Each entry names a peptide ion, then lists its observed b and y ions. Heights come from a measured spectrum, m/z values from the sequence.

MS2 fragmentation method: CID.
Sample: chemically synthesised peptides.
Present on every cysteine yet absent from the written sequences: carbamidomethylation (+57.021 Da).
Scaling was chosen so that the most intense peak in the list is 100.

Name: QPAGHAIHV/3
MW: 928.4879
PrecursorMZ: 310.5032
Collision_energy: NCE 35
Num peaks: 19
118.086 4 y1
128.076 1 y2^2
220.137 1 y4^2
226.119 1 b2
246.122 1 b5^2
255.145 1 y2
288.666 2 y5^2
317.177 100 y6^2
338.182 1 b7^2
352.696 40 y7^2
354.177 1 b4
368.229 2 y3
401.222 1 y8^2
406.712 6 b8^2
439.266 6 y4
491.236 1 b5
576.325 1 y5
633.347 1 y6
704.384 1 y7

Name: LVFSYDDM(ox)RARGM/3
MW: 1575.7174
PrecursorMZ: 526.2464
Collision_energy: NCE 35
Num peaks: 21
150.058 1 y1
182.094 1 y3^2
207.080 1 y2
213.160 100 b2
360.228 13 b3
363.181 1 y3
369.181 25 y6^2
426.694 8 y7^2
434.218 5 y4
484.208 13 y8^2
565.740 34 y9^2
572.261 7 b9^2
590.319 1 y5
682.790 23 y11^2
685.830 3 b11^2
714.340 14 b12^2
725.350 2 b6
732.324 39 y12^2
737.355 5 y6
840.377 7 b7
852.381 3 y7

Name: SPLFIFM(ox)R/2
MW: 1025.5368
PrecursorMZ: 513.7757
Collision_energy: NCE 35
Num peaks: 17
175.119 3 y1
185.092 8 b2
291.657 1 y4^2
298.176 31 b3
322.154 8 y2
365.191 1 y5^2
421.733 26 y6^2
445.245 38 b4
469.223 62 y3
470.260 45 y7^2
558.329 27 b5
582.307 100 y4
705.397 4 b6
729.375 89 y5
842.459 30 y6
852.432 4 b7
939.512 1 y7

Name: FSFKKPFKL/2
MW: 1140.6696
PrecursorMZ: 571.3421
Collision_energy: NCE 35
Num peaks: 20
235.108 2 b2
260.197 3 y2
368.213 1 b6^2
380.758 1 y6^2
382.176 1 b3
407.265 1 y3
441.747 1 b7^2
454.292 16 y7^2
497.808 12 y8^2
504.318 10 y4
505.795 100 b8^2
510.271 2 b4
632.413 12 y5
638.366 4 b5
735.419 1 b6
760.508 8 y6
882.487 5 b7
907.576 6 y7
994.608 1 y8
1010.582 1 b8